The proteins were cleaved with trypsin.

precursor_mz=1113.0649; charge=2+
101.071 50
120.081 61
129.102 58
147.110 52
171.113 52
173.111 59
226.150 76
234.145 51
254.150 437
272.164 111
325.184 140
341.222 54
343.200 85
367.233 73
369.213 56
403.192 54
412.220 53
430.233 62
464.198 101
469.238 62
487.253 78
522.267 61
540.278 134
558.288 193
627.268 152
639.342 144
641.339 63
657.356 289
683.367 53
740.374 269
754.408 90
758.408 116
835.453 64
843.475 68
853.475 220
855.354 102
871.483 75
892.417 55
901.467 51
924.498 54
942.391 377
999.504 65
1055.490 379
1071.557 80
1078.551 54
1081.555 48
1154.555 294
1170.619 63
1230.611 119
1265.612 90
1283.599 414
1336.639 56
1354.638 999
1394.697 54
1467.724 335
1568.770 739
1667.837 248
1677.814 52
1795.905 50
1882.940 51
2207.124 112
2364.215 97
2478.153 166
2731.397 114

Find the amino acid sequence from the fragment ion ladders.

Taking the precursor at m/z 1113.0649 with its charge of 2+, we get a neutral mass of 2224.115 Da.

y series, C-terminal end first, starting from the mass of water plus a proton (19.018):
y1 147.110: +128.092 = K
y2 234.145: +87.035 = S
y4 464.198: +230.053 = maybe D + D
y5 627.268: +163.070 = Y
y(n) 1055.490: +428.222 = a gap, not read here
y(n) 1154.555: +99.065 = V
y(n) 1283.599: +129.044 = E
y(n) 1354.638: +71.039 = A
y(n) 1467.724: +113.086 = L/I
y(n) 1568.770: +101.046 = T
y(n) 1667.837: +99.067 = V
y(n) 1795.905: +128.068 = Q
y(n) 1882.940: +87.035 = S
Whole peptide (MH+) minus the last y ion: 342.18 = a gap that fits R + W (order open)

b ions: N-terminus first, starting mass one proton (1.007):
b2 171.113: +170.106 = a gap that fits A + V, or G + L/I (order open)
b3 272.164: +101.051 = T
b4 343.200: +71.036 = A
b5 430.233: +87.033 = S
b6 558.288: +128.055 = Q
b7 657.356: +99.068 = V
b8 758.408: +101.052 = T
b9 871.483: +113.075 = L/I
b11 1071.557: +200.074 = a gap that fits A + E, or C + P (order open)
b12 1170.619: +99.062 = V

What the steps support is {170.106}TASQVTLAEV{428.222}Y{230.053}SK; they leave the rest open. Each L may be isoleucine.

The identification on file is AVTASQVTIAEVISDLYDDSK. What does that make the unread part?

The gap of 170.106 is AV, calculated 170.106.
The gap of 428.222 is ISDL, calculated 428.227.
The gap of 230.053 is DD, calculated 230.054.
Calculated mass 2224.111 Da; observed 2224.115 Da.

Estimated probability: 0.99
Fragment ions:
101.071 imm(Q)
129.102 y1-H2O
147.110 y1
171.113 b2
234.145 y2
254.150 b3-H2O
272.164 b3
325.184 b4-H2O
343.200 b4
412.220 b5-H2O
430.233 b5
464.198 y4
540.278 b6-H2O
558.288 b6
627.268 y5
639.342 b7-H2O
657.356 b7
758.408 b8
853.475 b9-H2O
871.483 b9
924.498 b10-H2O
942.391 y8
1055.490 y9
1071.557 b11
1154.555 y10
1170.619 b12
1265.612 y11-H2O
1283.599 y11
1336.639 y12-H2O
1354.638 y12
1467.724 y13
1568.770 y14
1667.837 y15
1795.905 y16
1882.940 y17